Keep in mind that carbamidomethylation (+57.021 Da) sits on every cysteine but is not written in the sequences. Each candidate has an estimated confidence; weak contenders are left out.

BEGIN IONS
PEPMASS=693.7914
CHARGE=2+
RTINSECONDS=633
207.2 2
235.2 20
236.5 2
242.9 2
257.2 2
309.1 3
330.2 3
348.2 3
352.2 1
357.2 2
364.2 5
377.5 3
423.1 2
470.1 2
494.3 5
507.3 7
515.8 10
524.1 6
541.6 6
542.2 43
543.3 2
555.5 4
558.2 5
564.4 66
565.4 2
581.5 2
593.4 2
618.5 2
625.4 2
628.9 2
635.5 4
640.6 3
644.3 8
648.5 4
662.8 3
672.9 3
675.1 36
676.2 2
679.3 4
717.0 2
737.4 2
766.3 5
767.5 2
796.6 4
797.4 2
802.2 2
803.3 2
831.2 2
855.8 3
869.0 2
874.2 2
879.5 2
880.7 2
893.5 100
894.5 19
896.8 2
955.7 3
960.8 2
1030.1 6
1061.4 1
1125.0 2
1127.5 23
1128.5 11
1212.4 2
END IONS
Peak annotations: 507.3: y4, 893.5: y7, 515.8: y8^2, 1127.5: y9, 564.4: y9^2, 644.3: y10^2, 357.2: b3, 494.3: b4, 894.5: y7 M+1, 1128.5: y9 M+1
First choice: VCPHPCETACR
Confidence in the match: 99%
Elemental formula: C54H87N19O18S3 | Theoretical neutral mass: 1385.5639 Da | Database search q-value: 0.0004

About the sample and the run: Species in the dataset: Acetobacterium wieringae and Anaerotignum neopropionicum DSM 3847. Conditions of this sample: strain: Acetobacterium wieringae strain JM + Anaerotignum neopropionicum DSM 3847; material: cell pellet; treatment: carbon monoxide with 20 mM acetate; medium: basal medium with 1 mM formate, 0.1 g/L yeast extract, 20 mM acetate, CO/N2/CO2 (50:30:20) headspace; time: day 15; extract: SDS lysate, in-gel trypsin digest; fraction: gel slice 1. Proteolytic enzyme: trypsin. MS2 spectra: CID, acquired on LTQ Orbitrap. Expect fragment mass errors of up to 0.5 m/z.